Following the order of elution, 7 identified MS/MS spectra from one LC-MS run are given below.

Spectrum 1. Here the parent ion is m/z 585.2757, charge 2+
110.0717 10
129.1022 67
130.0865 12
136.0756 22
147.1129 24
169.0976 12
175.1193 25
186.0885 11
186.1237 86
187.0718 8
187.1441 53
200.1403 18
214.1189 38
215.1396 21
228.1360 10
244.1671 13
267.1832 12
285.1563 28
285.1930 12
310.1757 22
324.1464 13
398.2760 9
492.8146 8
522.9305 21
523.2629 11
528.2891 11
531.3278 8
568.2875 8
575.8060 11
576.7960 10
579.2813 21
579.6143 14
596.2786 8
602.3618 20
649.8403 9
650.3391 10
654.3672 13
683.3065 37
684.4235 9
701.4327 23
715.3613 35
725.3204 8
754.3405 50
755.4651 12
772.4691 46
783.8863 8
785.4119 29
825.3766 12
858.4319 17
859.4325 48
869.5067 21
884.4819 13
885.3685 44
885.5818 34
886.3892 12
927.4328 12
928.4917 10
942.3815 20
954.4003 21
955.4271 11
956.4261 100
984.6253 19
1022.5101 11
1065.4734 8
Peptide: NVAMASSGNYR (99%)
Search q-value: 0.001
Peak labels: 136.08 immonium Y | 175.12 y1 | 186.12 a2 | 214.12 b2 | 285.16 b3 | 596.28 y5 | 683.31 y6 | 956.43 y9
Likely interfering peptide: GKVIAVAIKDR [z=2] - 285.19 b3 | 398.28 b4 | 531.33 y4 | 602.36 y5 | 701.43 y6 | 772.47 y7 | 984.63 y9

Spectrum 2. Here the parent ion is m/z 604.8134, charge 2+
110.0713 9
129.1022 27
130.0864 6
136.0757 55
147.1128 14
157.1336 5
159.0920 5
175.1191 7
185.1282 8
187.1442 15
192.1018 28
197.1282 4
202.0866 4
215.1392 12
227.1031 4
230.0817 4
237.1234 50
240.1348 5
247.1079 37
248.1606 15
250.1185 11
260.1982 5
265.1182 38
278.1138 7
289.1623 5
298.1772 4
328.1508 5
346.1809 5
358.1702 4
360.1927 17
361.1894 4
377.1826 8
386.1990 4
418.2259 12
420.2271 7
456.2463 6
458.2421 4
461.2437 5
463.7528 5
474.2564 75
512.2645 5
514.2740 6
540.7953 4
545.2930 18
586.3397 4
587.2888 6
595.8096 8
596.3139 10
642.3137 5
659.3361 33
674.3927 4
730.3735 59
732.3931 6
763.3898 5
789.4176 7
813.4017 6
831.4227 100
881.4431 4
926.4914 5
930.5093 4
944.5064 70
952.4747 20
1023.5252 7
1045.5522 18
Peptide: YTLTANAPETK (99%)
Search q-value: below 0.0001
Peak labels: 129.10 y1-H2O | 130.09 y1-NH3 | 136.08 immonium Y | 147.11 y1 | 187.14 int TL-CO | 197.13 int TL-H2O | 215.14 int TL | 227.10 int PE | 237.12 a2 | 247.11 b2-H2O | 248.16 y2 | 265.12 b2 | 328.15 int PET | 358.17 int TANA | 360.19 b3-H2O | 456.25 y4-H2O | 461.24 b4-H2O | 463.75 y9-H2O++ | 474.26 y4 | 514.27 y10-H2O++ | 545.29 y5 | 595.81 precursor-H2O++ | 596.31 precursor-H2O++ M+1 | 642.31 y6-NH3 | 659.34 y6 | 730.37 y7 | 831.42 y8 | 926.49 y9-H2O | 944.51 y9 | 1045.55 y10

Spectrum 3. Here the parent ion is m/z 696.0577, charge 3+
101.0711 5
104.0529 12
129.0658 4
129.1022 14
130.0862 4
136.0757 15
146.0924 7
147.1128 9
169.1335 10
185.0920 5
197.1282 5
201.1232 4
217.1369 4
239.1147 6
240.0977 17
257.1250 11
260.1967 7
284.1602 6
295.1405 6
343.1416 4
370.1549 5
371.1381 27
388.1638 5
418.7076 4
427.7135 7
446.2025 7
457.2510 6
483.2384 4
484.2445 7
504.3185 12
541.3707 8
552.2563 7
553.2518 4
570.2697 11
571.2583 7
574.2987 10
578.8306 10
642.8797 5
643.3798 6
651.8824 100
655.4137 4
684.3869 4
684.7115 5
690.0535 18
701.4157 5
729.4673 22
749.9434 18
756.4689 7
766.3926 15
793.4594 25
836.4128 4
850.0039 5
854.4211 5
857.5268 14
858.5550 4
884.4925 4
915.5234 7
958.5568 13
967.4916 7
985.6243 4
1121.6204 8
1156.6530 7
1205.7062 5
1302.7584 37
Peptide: QQMLSPVPGYQKPKPFLK (99%)
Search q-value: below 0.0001
Peak labels: 101.07 a1 | 104.05 immonium M | 129.10 y1-H2O | 130.09 y1-NH3 | 136.08 immonium Y | 147.11 y1 | 169.13 int PV-CO | 185.09 int SP | 197.13 int PV | 201.12 int LS | 239.11 b2-H2O | 240.10 b2-NH3 | 257.13 b2 | 260.20 y2 | 284.16 int SPV | 370.15 b3-H2O | 371.14 b3-NH3 | 388.16 b3 | 446.20 int PGYQ | 483.24 b4-H2O | 504.32 y4 | 570.27 b5-H2O | 571.26 b5-NH3 | 574.30 int PGYQK | 651.88 y11++ | 690.05 precursor-H2O+++ | 701.42 y12++ | 729.47 y6 | 749.94 y13++ | 766.39 b7-H2O | 793.46 y14++ | 850.00 y15++ | 915.52 y16++ | 985.62 y8 | 1205.71 y10 | 1302.76 y11

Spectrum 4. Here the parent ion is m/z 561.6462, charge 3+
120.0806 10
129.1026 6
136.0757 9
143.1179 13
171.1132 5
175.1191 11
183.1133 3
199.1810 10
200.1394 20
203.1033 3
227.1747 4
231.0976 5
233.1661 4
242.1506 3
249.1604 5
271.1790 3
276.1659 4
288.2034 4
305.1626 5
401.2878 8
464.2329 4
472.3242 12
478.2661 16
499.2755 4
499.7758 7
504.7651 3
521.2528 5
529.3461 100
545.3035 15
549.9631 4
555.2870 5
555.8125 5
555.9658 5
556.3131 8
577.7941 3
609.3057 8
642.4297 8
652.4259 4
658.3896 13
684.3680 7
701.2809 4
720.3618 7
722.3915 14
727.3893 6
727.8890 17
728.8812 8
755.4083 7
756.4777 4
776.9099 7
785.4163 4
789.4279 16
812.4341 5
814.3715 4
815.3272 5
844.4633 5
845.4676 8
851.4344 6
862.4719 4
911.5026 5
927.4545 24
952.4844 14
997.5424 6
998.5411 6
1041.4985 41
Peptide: LLDRGEAGDNIGALLR (99%)
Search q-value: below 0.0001
Peak labels: 143.12 int IG-CO | 171.11 int IG | 175.12 y1 | 199.18 a2 | 227.17 b2 | 242.15 int IGA | 271.18 y2-NH3 | 288.20 y2 | 401.29 y3 | 464.23 b9++ | 472.32 y4 | 521.25 b10++ | 529.35 y5 | 555.97 precursor-NH3+++ | 577.79 b11++ | 642.43 y6 | 684.37 b6 | 720.36 y14-NH3++ | 728.88 y14++ | 755.41 b7 | 756.48 y7 | 776.91 y15-NH3++ | 785.42 y15++ | 812.43 b8 | 911.50 y9-NH3 | 927.45 b9 | 1041.50 b10

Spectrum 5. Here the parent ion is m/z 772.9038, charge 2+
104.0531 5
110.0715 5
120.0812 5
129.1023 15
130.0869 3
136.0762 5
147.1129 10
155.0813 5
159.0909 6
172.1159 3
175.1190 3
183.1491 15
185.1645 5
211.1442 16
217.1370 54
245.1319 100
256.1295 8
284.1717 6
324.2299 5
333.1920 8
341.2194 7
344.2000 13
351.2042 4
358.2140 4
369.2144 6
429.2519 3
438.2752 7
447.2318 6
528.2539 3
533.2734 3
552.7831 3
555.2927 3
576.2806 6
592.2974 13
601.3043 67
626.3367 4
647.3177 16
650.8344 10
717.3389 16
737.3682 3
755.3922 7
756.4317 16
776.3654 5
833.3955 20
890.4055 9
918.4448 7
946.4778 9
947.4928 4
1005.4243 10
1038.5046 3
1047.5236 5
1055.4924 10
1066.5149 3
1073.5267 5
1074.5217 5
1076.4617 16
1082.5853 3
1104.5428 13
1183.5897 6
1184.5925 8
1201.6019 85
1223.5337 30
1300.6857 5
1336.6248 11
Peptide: MLVPGTLWAEYHK (99%)
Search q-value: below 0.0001
Peak labels: 104.05 immonium M | 110.07 immonium H | 129.10 y1-H2O | 130.09 y1-NH3 | 136.08 immonium Y | 147.11 y1 | 155.08 int PG | 159.09 immonium W | 217.14 a2 | 245.13 b2 | 256.13 int PGT | 284.17 y2 | 344.20 b3 | 369.21 int PGTL | 447.23 y3 | 552.78 y9++ | 555.29 int PGTLW | 576.28 y4 | 592.30 y10-H2O++ | 601.30 y10++ | 647.32 y5 | 650.83 y11++ | 833.40 y6 | 946.48 y7 | 1047.52 y8 | 1104.54 y9 | 1183.59 y10-H2O | 1184.59 y10-H2O M+1 | 1201.60 y10

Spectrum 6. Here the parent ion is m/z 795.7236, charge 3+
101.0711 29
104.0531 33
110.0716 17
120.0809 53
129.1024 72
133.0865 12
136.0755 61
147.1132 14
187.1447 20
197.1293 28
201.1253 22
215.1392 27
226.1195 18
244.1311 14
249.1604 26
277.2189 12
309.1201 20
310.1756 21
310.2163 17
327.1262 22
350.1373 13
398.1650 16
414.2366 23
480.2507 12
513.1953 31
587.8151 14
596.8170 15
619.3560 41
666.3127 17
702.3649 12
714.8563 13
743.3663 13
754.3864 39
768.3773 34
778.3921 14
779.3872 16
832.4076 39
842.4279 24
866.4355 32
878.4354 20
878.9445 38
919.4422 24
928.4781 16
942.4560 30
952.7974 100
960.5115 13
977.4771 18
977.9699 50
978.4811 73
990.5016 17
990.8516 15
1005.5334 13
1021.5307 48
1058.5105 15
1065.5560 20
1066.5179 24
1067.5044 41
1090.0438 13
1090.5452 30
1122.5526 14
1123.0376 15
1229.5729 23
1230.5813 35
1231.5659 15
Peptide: ESQADVIGDKIYFSPMFFYK (90%)
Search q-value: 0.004
Peak labels: 101.07 immonium Q | 104.05 immonium M | 120.08 immonium F | 129.10 y1-H2O | 136.08 immonium Y | 147.11 y1 | 310.18 y2 | 327.13 b3-H2O | 398.17 b4-H2O | 414.24 int IGDK | 513.20 b5-H2O | 743.37 b7 | 768.38 b14-H2O++ | 832.41 y6 | 878.44 y14++ | 878.94 y14++ M+1 | 919.44 y7 | 1066.52 y8 | 1229.57 y9 | 1230.58 y9 M+1

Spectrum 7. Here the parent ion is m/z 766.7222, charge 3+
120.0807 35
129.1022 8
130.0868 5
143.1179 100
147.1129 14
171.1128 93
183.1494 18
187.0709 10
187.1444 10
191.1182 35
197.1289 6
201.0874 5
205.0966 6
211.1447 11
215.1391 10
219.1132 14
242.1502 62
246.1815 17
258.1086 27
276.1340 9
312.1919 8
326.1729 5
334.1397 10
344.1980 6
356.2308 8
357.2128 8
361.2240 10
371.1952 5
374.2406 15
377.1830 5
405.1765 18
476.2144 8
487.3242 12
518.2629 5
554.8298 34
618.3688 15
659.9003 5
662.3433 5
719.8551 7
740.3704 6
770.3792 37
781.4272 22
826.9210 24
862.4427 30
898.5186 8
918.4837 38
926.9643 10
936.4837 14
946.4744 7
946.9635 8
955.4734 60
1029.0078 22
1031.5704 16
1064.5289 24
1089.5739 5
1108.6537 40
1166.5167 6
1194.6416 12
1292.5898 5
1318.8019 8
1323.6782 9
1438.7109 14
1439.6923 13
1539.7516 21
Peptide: AVAFGEALTDEYLHYMIQVK (99%)
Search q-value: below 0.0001
Peak labels: 120.08 immonium F | 129.10 y1-H2O | 130.09 y1-NH3 | 143.12 a2 | 147.11 y1 | 171.11 b2 | 187.07 int GE | 187.14 int LT-CO | 191.12 int AF-CO | 197.13 int LT-H2O | 201.09 int EA | 205.10 int FG | 215.14 int LT | 219.11 int AF | 242.15 b3 | 246.18 y2 | 258.11 int GEA | 276.13 int AFG | 334.14 int FGE | 356.23 y3-H2O | 357.21 y3-NH3 | 371.20 int GEAL | 374.24 y3 | 405.18 int AFGE | 487.32 y4 | 618.37 y5 | 662.34 y10++ | 719.86 y11++ | 770.38 y12++ | 781.43 y6 | 826.92 y13++ | 862.44 y14++ | 918.48 y7 | 926.96 y15++ | 946.47 y16-H2O++ | 946.96 y16-NH3++ | 955.47 y16++ | 1029.01 y17++ | 1031.57 y8 | 1064.53 y18++ | 1194.64 y9 | 1323.68 y10 | 1438.71 y11 | 1539.75 y12

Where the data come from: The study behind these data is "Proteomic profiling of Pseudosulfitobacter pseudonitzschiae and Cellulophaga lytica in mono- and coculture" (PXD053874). Species in the dataset: Cellulophaga lytica and Pseudosulfitobacter pseudonitzschiae. Experimental condition: material: cells from agar colonies; medium: RMAR agar (1.2% agar). For digestion, trypsin was used. Spectra from Orbitrap Exploris 480, fragmentation method HCD.